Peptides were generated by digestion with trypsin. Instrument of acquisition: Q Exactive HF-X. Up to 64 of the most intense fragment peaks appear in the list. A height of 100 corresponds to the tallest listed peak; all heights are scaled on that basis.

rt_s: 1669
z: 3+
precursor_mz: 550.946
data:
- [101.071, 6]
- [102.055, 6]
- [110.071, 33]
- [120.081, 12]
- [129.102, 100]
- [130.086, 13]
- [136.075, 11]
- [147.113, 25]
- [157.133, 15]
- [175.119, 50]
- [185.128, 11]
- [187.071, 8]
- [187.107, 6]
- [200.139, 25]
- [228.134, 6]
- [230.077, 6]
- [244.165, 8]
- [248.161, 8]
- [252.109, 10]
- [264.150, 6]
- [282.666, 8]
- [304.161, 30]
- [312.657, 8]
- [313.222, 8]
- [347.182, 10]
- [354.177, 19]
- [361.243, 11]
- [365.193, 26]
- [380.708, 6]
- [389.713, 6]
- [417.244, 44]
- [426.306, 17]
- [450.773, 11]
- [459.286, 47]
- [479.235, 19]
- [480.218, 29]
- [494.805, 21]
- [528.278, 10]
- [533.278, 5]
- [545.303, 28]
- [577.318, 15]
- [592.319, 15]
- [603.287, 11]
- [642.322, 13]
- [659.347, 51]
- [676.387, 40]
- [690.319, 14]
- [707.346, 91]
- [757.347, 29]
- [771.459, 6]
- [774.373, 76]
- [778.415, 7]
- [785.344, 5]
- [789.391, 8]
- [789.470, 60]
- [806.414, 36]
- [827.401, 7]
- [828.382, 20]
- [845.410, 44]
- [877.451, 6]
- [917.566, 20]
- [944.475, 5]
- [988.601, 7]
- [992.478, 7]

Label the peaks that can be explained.
m/z 101.071: immonium Q
m/z 102.055: immonium E
m/z 110.071: immonium H
m/z 175.119: y1
m/z 187.071: AD internal
m/z 200.139: a2
m/z 228.134: b2
m/z 230.077: DN internal
m/z 252.109: HN internal
m/z 264.150: y4-H2O(2+)
m/z 304.161: y2
m/z 347.182: b3-H2O
m/z 354.177: b6(2+)
m/z 365.193: b3
m/z 417.244: y3
m/z 479.235: b4
m/z 480.218: HNLD internal
m/z 528.278: y4-NH3
m/z 545.303: y4
m/z 592.319: b5
m/z 642.322: y5-NH3
m/z 659.347: y5
m/z 690.319: b6-NH3
m/z 707.346: b6
m/z 757.347: y6-NH3
m/z 774.373: y6
m/z 778.415: a7
m/z 789.391: b7-NH3
m/z 806.414: b7
m/z 827.401: y7-H2O
m/z 828.382: y7-NH3
m/z 845.410: y7
m/z 877.451: b8
m/z 944.475: y8
m/z 992.478: b9

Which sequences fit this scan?
  NLHNLDVADNQLER - 99%

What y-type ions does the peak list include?
y1, y2, y3, y4, y5, y6, y7 and y8.